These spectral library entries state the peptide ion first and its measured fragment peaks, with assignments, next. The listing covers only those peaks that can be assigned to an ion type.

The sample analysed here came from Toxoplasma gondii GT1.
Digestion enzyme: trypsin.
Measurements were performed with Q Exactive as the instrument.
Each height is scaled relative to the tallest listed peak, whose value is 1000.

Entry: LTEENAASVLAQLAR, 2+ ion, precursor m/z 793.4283
928.555	1000 = y9
857.519	895 = y8
175.118	582 = y1
671.418	469 = y6
1113.638	410 = y11
558.333	343 = y5
999.594	342 = y10
197.128	253 = b2-H2O
1242.683	227 = y12
215.138	182 = b2
770.493	177 = y7
Estimated probability: 99%

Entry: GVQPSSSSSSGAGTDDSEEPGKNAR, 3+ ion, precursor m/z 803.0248
1061.959	1000 = y22^2+
642.367	669 = y6
285.155	259 = b3
987.485	202 = y9
708.639	196 = y22^3+ isotope
882.886	145 = y18^2+
1375.614	140 = y13
1013.428	138 = y21^2+
1102.505	135 = y10
1052.946	120 = y22-H2O^2+
926.397	118 = y19^2+
752.332	118 = y15^2+
771.403	114 = y7
1503.656	109 = y15
708.305	108 = y22^3+
969.912	107 = y20^2+
795.845	105 = y16^2+
688.305	104 = y13^2+
839.869	99 = y17^2+ isotope
360.198	77 = y3
839.371	77 = y17^2+
321.686	73 = y6^2+
175.119	71 = y1
1117.475	65 = y23-NH3^2+
1217.537	52 = y11
185.092	52 = internal-PS
1004.921	49 = y21-NH3^2+
Estimated probability: 99%

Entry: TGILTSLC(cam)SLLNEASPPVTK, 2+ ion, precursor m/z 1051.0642
541.333	1000 = y5
1415.721	237 = y13
272.159	236 = b3
628.365	219 = y6
942.488	194 = y9
1055.571	167 = y10
1615.824	152 = y15
1255.692	134 = y12
1716.885	109 = y16
444.279	105 = y4
523.322	97 = y5-H2O
1528.808	92 = y14
699.404	82 = y7
828.446	81 = y8
248.160	74 = y2
1168.639	66 = y11
294.180	60 = internal-PPV
555.311	60 = b6-H2O
468.279	56 = b5-H2O
385.243	54 = b4
1398.679	53 = y13-NH3
668.392	53 = b7-H2O
395.227	44 = internal-PPVT
573.319	44 = b6
486.289	41 = b5
Estimated probability: 99%

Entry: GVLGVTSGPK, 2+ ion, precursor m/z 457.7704
86.097	1000 = L/I immonium
129.102	656 = a2
645.359	591 = y7
72.081	392 = V immonium
185.165	252 = internal-VL-CO
343.162	240 = internal-TSGP
489.267	222 = y5
157.097	221 = b2
143.118	190 = internal-LG-CO
758.442	188 = y8
84.081	162 = K-NH3 immonium
70.066	160 = P immonium
588.336	145 = y6
213.160	96 = internal-VL
147.113	95 = y1
301.187	89 = y3
244.166	74 = y2
388.219	74 = y4
171.113	65 = internal-LG
379.727	49 = y8^2+
130.087	36 = y1-NH3
74.061	36 = T immonium
226.157	33 = y2-H2O
Estimated probability: 99%

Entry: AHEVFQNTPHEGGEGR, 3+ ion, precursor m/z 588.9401
209.103	1000 = b2
838.379	951 = y8
338.145	468 = b3
475.224	351 = y5
604.267	293 = y6
232.140	258 = y2
181.108	239 = a2
1053.462	232 = y10
565.260	222 = y15^3+
741.328	213 = y7
664.800	204 = y12^2+
419.693	197 = y8^2+
778.856	186 = y14^2+
371.167	141 = y7^2+
276.133	138 = internal-FQ
437.212	126 = b4
582.754	122 = y11-NH3^2+
939.424	118 = y9
714.333	102 = y13^2+
201.123	87 = internal-EV-CO
582.259	85 = y11-H2O^2+
235.119	83 = internal-PH
267.108	82 = internal-HE
584.281	81 = b5
769.849	78 = y14-H2O^2+
712.340	78 = b6
229.118	68 = internal-EV
1181.531	65 = y11
826.389	65 = b7
656.292	62 = y12-NH3^2+
175.119	59 = y1
Estimated probability: 99%